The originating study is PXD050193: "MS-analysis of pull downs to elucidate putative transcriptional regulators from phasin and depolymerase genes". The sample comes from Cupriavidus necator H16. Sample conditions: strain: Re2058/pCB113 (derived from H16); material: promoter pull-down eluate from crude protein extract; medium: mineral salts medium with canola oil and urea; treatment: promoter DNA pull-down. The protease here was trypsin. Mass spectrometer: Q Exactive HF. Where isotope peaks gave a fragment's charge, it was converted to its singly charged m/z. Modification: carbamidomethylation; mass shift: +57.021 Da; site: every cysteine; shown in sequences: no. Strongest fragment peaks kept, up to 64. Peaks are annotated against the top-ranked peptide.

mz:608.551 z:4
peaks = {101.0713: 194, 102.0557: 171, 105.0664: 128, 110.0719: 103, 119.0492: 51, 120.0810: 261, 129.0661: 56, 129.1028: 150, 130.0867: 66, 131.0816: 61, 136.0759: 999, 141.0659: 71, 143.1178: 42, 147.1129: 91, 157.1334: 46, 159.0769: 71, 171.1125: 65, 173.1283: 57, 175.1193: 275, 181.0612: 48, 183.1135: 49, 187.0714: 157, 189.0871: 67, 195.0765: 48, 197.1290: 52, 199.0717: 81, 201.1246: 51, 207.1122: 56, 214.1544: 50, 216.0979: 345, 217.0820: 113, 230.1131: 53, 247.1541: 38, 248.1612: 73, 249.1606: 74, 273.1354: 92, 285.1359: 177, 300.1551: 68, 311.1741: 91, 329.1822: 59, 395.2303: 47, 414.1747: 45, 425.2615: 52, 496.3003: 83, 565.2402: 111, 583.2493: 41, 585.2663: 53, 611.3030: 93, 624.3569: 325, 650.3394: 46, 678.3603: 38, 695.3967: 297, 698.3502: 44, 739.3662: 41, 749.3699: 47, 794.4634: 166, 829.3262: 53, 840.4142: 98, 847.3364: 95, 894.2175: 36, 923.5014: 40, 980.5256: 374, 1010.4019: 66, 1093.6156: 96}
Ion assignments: 175.12 [y1 +R]; 425.26 [y3 +LH]; 496.30 [y4 +A]; 624.36 [y6 +GA]; 695.40 [y7 +A]; 794.46 [y8 +V]; 923.50 [y9 +E]; 980.53 [y10 +G]; 1093.62 [y11 +I]; 285.14 [b2 +FH]; 414.17 [b3 +E]; 847.34 [b8]; 1010.40 [b9 +Y]; 678.36 [y7-NH3]; 829.33 [b8-H2O]; 129.07 [internal AG]; 131.08 [internal GT-CO]; 141.07 [internal GT-H2O]; 143.12 [internal IG-CO]; 159.08 [internal GT]; 171.11 [internal IG]; 173.13 [internal LS-CO]; 183.11 [internal LS-H2O]; 187.07 [internal EG]; 201.12 [internal LS]; 216.10 [internal SQ]; 230.11 [internal GTA]; 300.16 [internal IGE]; 329.18 [internal LSQ]; 101.07 [imm. Q]; 102.06 [imm. E]; 110.07 [imm. H]; 120.08 [imm. F]; 136.08 [imm. Y]
Best match: FHEGM[+15.9949]GTAYLSQIGEVAGAALHR, 0.99
Share of listed intensity explained: 71%
Bonds covered: 13 of 22
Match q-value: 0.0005
From protein: DUF484 family protein (H16_A0118, Q0KFF1)
Organism: Cupriavidus necator
Residues the ladder does not order: F1-H2, G4-A8, L10-Q12, G18-A19, L21-H22